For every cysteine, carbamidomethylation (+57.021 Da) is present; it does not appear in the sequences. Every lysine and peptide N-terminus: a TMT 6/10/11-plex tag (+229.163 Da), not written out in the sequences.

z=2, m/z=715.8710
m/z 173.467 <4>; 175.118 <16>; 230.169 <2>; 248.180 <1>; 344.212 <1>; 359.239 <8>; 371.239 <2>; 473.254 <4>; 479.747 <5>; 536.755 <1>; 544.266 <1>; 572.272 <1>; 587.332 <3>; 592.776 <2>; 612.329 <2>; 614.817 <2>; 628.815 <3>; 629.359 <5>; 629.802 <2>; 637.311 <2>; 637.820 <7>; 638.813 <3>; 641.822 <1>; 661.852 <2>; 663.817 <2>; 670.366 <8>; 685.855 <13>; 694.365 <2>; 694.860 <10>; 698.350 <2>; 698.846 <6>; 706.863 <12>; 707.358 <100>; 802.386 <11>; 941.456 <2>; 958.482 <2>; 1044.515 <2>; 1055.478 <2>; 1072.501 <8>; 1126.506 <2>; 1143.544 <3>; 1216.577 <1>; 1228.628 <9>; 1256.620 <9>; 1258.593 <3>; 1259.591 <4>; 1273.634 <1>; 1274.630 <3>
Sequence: NERPCGEAIR (99%)
Modifications: only the fixed ones
Theoretical neutral mass: 1429.7299 Da
Cleavages seen: 6 of 9
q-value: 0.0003
Organism: Chaetomium thermophilum
Order not shown by the fragments: P4-E7
Matched peaks: 707.358 (p-NH3++), 175.118 (y1), 706.863 (p-H2O++), 802.386 (y7), 1228.628 (a9), 1256.620 (b9), 1072.501 (b7), 359.239 (y3), 479.747 (y8++), 629.359 (b3), 473.254 (b2), 628.815 (b9++), 1143.544 (b8), 958.482 (y8), 612.329 (b3-NH3), 1055.478 (b7-NH3), 1126.506 (b8-NH3), 941.456 (y8-NH3), 230.169 (cleaved tag), 572.272 (b8++), 536.755 (b7++), 344.212 (b1), 544.266 (y9++)

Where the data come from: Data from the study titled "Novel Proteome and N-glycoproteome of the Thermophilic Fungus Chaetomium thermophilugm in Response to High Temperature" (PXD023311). organism=Thermochaetoides thermophila. Recorded for this sample: strain: CGMCC 3.17990; material: mycelium; medium: CCM medium; time: 3 days growth; temperature: 30, 50 and 55 °C mixed in one TMT set; fraction: 7. Digestion of the proteins employed trypsin. Run on Q Exactive Plus, fragmented with HCD.